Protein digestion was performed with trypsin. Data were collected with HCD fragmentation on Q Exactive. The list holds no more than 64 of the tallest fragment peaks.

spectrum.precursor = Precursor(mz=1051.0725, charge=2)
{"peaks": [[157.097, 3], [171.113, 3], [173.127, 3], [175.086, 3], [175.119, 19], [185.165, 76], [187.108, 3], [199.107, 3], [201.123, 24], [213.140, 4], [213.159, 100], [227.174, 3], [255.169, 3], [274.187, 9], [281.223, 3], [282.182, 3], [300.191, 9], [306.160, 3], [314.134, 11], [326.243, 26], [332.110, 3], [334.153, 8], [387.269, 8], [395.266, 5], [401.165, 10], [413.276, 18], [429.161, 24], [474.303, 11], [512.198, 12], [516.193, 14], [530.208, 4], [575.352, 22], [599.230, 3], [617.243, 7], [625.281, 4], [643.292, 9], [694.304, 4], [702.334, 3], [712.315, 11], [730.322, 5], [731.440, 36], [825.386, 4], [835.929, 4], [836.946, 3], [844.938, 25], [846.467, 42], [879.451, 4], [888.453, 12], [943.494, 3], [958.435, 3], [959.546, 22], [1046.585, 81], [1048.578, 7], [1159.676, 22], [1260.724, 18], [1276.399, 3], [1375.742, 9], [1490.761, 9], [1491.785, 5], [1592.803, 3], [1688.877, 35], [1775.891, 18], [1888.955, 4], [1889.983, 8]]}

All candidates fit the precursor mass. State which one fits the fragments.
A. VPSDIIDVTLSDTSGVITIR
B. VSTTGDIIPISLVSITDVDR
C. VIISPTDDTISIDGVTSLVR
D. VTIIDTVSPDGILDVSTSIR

Candidate C: VIISPTDDTISIDGVTSLVR. Matched ions (b and y): 2 for A, 2 for B, 20 for C and 2 for D.

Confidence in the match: confident, 99%
Fragment assignments: GV internal = 157.097; PT-CO internal = 171.113; IS-CO internal = 173.127; y1 = 175.119; a2 = 185.165; PT internal = 199.107; IS internal = 201.123; b2 = 213.159; II internal = 227.174; y2 = 274.187; SLV-H2O internal = 282.182; SLV internal = 300.191; PTD internal = 314.134; b3 = 326.243; TDD internal = 332.110; y3 = 387.269; b4-H2O = 395.266; SPTD internal = 401.165; b4 = 413.276; PTDD internal = 429.161; y4 = 474.303; PTDDT internal = 530.208; y5 = 575.352; PTDDTI internal = 643.292; y7 = 731.440; y16-H2O²⁺ = 835.929; y16²⁺ = 844.938; y8 = 846.467; y17-H2O²⁺ = 879.451; y17²⁺ = 888.453; y9 = 959.546; y10 = 1046.585; y11 = 1159.676; y12 = 1260.724; y13 = 1375.742; y14 = 1490.761; y16 = 1688.877; y17 = 1775.891